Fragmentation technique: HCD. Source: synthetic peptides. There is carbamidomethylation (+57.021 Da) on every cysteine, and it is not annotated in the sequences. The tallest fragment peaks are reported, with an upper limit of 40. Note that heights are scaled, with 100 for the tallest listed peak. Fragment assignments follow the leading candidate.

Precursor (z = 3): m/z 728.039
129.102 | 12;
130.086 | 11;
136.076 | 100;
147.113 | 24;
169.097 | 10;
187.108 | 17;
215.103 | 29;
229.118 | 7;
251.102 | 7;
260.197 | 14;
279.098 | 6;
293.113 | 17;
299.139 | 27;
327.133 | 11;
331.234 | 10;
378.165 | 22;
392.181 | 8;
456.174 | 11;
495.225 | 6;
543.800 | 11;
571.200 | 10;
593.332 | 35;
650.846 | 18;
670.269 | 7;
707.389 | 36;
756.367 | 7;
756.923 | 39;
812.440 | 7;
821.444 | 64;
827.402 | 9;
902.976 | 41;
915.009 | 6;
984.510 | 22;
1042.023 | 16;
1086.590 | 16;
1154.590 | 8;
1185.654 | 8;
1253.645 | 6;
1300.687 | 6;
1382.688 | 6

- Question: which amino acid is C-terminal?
  Lysine [K].

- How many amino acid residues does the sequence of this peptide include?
  19 residues long.

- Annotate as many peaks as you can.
  147.113	y1 +K
260.197	y2 +I
331.234	y3 +A
1086.590	y10
543.800	y10++
1185.654	y11 +V
593.332	y11++
1300.687	y12 +D
650.846	y12++
707.389	y13++ +L
756.923	y14++ +V
821.444	y15++ +E
902.976	y16++ +Y
984.510	y17++ +Y
1042.023	y18++ +D
215.103	b2 +VD
378.165	b3 +Y
670.269	b5 +YE
129.102	y1-H2O
130.086	y1-NH3
812.440	y15-H2O++
187.108	a2
229.118	int. EV
251.102	int. DY-CO
279.098	int. DY
293.113	int. YE
299.139	int. YY-CO
327.133	int. YY
392.181	int. YEV
456.174	int. YYE
571.200	int. DYYE
136.076	immonium Y

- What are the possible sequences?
  VDYYEVLDVPRQASSEAIK
Match confidence: 99%

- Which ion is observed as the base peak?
  The peak at m/z 136.076 is assigned to immonium Y, which represents the immonium ion of tyrosine.

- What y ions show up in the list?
  y1, y2, y3, y10, y11, y12, y13, y14, y15, y16, y17 and y18.

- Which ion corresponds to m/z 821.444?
  m/z 821.444 is assigned as y15++, that is, the last 15 residues (EVLDVPRQASSEAIK), charge 2+.

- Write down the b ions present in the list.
  b2, b3 and b5.